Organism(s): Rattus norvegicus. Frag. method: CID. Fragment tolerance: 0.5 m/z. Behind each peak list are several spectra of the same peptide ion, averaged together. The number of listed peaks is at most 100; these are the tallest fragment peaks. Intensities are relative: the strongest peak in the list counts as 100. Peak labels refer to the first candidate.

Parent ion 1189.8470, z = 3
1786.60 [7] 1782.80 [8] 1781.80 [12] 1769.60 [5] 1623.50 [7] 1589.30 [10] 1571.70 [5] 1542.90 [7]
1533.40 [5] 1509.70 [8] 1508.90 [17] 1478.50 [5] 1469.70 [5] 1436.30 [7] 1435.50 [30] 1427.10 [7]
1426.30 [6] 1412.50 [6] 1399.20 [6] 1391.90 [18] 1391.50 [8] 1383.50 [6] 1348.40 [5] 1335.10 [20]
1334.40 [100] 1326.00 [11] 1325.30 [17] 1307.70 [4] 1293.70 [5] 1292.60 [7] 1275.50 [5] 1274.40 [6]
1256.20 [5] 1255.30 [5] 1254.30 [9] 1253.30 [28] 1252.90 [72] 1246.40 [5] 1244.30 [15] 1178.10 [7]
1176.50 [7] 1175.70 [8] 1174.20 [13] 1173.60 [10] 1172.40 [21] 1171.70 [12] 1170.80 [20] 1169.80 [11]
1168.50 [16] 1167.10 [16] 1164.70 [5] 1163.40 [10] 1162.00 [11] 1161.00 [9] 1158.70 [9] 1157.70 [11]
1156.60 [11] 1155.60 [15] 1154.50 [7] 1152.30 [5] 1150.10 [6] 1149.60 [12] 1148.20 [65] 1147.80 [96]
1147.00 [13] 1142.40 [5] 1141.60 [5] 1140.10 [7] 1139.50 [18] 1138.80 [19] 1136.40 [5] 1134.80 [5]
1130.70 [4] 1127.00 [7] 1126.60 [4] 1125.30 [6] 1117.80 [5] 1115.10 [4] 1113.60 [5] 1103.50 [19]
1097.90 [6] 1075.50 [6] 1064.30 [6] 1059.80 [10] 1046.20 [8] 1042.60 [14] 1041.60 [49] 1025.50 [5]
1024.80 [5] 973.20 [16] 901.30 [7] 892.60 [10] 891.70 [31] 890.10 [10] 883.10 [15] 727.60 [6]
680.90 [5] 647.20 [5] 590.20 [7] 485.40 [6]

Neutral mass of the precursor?
The m/z less the proton mass (1.00728), all multiplied by 3, is 3566.519 Da.

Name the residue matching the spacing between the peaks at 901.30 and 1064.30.
Observed 163.00, residue mass 163.06, matched to tyrosine (Y).

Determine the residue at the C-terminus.
Arginine, i.e. R.

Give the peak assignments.
y3 at 485.40, y21+++ at 890.10, y14++ at 891.70, b7 at 901.30, y15++ at 973.20, y8 or y16++ at 1041.60, y25+++ at 1059.80, b8 at 1064.30, y26+++ at 1103.50, b18++ or y18-H2O++ at 1138.80, y27+++ at 1147.00, y18++ at 1147.80, y9 at 1155.60, y9 iso1 at 1156.60, y20++ at 1252.90, b10 at 1274.40, b10 iso1 at 1275.50, y10 at 1292.60, y10 iso1 at 1293.70, b21++ at 1307.70, y21-H2O++ at 1325.30, y21++ at 1334.40, y22++ at 1391.90, y23++ at 1435.50, y24++ at 1508.90, y14 at 1781.80, y14 iso1 at 1782.80, b14 at 1786.60

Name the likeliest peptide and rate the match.
- EMMC[Carbamidomethyl]FSDYPIPDHYPNFMHNSQVLEYFR | firm, 99%